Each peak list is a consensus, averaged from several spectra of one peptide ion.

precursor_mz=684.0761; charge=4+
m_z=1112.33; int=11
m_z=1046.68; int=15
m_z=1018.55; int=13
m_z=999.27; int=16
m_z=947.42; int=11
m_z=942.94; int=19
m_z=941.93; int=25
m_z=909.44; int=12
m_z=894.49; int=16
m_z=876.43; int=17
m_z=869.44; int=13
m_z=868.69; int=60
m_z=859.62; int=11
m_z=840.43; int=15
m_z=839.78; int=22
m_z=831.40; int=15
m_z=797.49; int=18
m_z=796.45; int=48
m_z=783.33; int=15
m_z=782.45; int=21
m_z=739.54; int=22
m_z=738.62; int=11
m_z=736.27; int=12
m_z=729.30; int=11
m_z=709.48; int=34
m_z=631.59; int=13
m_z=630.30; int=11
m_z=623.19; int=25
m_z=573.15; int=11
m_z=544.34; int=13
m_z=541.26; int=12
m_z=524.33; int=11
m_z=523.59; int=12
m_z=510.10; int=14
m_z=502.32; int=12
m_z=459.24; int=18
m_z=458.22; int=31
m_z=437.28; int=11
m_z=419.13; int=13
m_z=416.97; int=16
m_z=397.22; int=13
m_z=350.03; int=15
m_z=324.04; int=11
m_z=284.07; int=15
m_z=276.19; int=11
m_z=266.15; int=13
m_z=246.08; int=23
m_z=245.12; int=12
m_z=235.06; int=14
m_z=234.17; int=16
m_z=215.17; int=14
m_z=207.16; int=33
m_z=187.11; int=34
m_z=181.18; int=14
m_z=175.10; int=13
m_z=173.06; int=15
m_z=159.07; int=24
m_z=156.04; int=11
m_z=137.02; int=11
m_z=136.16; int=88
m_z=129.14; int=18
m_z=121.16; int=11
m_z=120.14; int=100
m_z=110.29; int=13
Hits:
* DAYC(+57.02)LLN(+0.98)FGDSITTDHISPAGSIHK: 0.99
Formula: C119H181N31O41S
Calculated mass: 2732.2752 Da
Matched intensity: 50%
Bond coverage: 14 of 24
Order not shown by the fragments: D1-A2, L6-N7, G9-D10, S11-D15, P19-A20, G21-S22, H24-K25
Explained peaks:
  120.14 F immonium
  136.16 Y immonium
  868.69 y17(2+)
  796.45 y8
  187.11 b2
  709.48 y7
  941.93 y18(2+)
  623.19 b5
  159.07 a2
  782.45 y15(2+)
  797.49 y8 M+1
  129.14 y1-18
  1046.68 y10
  284.07 y2
  350.03 b3
  510.10 b4
  266.15 y2-18
  397.22 y3
  110.29 H immonium
  541.26 y5
  909.44 y9
  736.27 b6 or b13(2+)

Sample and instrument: Sample from Zea mays. Fragmentation = HCD. Fragment tolerance: 0.5 m/z.